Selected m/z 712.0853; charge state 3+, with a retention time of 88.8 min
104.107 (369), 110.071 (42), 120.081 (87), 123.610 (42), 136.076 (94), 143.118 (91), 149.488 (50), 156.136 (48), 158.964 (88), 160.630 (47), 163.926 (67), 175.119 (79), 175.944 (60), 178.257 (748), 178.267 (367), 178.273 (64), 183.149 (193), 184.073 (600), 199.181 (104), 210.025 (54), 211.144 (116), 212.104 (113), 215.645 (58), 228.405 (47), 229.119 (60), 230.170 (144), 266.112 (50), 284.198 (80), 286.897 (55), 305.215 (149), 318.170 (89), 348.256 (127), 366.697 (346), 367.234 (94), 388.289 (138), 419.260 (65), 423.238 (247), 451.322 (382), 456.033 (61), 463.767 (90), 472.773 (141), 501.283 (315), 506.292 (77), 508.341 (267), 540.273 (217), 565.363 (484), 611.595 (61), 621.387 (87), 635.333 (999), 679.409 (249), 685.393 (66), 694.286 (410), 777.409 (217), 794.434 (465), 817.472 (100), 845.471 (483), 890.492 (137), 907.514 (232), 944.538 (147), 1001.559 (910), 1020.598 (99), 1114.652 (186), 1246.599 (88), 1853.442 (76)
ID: [+304.2071]-NSEPLVGIILDNGGK[+304.2071]
Conf.: confident, 99%
Monoisotopic mass: 2133.2291 Da; Error: +2.3 ppm; Matched intensity: 50%; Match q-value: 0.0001; Protein's organism: Mus musculus; Precursor neutral mass: 2133.234 Da
Ion assignments: 183.149 (internal PL-CO), 211.144 (internal PL), 229.119 (internal LD), 284.198 (internal GII), 305.215 (cleaved tag), 367.234 (internal PLVG), 419.260 (b1), 451.322 (y1), 506.292 (b2), 508.341 (y2), 565.363 (y3), 635.333 (b3), 679.409 (y4), 777.409 (y5-NH3), 794.434 (y5), 817.472 (a5), 845.471 (b5), 890.492 (y6-NH3), 907.514 (y6), 944.538 (b6), 1001.559 (b7), 1020.598 (y7), 1114.652 (b8)

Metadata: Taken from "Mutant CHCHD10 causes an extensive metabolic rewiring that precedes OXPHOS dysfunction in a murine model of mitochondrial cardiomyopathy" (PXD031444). Source organism: Mus musculus. Conditions of this sample: material: heart. The proteins were cleaved with trypsin. The mass spectrometer used was Orbitrap Fusion Lumos, with HCD as the fragmentation method.